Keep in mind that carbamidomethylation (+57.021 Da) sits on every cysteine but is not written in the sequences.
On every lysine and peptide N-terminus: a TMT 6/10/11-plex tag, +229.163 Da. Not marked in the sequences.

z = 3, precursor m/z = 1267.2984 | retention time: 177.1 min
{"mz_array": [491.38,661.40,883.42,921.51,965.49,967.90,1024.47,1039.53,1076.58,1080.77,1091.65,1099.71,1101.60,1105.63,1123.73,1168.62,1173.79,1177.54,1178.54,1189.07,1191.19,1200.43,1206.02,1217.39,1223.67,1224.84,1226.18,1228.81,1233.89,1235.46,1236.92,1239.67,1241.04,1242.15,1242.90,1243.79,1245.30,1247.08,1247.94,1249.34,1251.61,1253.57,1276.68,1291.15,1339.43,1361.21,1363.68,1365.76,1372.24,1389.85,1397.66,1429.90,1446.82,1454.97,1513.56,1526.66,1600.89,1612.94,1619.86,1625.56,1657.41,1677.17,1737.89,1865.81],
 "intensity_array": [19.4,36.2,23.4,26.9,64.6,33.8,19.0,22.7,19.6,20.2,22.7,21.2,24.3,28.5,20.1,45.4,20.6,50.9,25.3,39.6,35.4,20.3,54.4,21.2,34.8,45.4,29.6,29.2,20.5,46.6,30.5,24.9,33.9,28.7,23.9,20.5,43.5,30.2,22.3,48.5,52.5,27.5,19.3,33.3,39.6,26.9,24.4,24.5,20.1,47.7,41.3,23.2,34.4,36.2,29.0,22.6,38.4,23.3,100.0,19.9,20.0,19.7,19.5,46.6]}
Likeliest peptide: M[+15.9949]TEAQEDGQSTSELIGQFGVGFYSAFLVADK (highly likely, 90%)
Mods: oxidation on M1; Elemental formula: C163[13C]8H261N37[15N]2O56S; Share of listed intensity explained: 35%; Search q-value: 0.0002; Species: Mus musculus; Neutral mass: 3798.873 Da; Stretches of unproven order: M1-Q9, S12-L14, G16-F18, G19-V20, F22-Y23, S24-A25, D30-K31
Fragment annotation:
b28 2+: 1619.86
b21 2+: 1206.02
b20 2+: 1177.54
y10: 1389.85
b9: 1235.46
b15: 1865.81
b20-H2O 2+: 1168.62
y20 2+: 1189.07
y4: 661.40
y11: 1446.82
y16 2+: 967.90
b26 2+: 1513.56
y6: 921.51
b23 2+: 1361.21
y21 2+: 1239.67
b18 2+: 1099.71
y2: 491.38
y17 2+: 1024.47

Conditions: The specimen is from Mus musculus. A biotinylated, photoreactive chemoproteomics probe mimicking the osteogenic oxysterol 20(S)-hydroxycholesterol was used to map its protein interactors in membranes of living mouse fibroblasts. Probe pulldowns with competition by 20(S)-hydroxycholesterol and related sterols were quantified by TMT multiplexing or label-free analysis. Sample details: strain: NIH3T3; material: cell lysate; extract: biotinylated 20(S)-hydroxycholesterol probe pulldown; method: TMT6plex labelling, real-time search. Enzyme: trypsin. Fragmentation type: CID. Expect fragment mass errors of up to 0.5 m/z.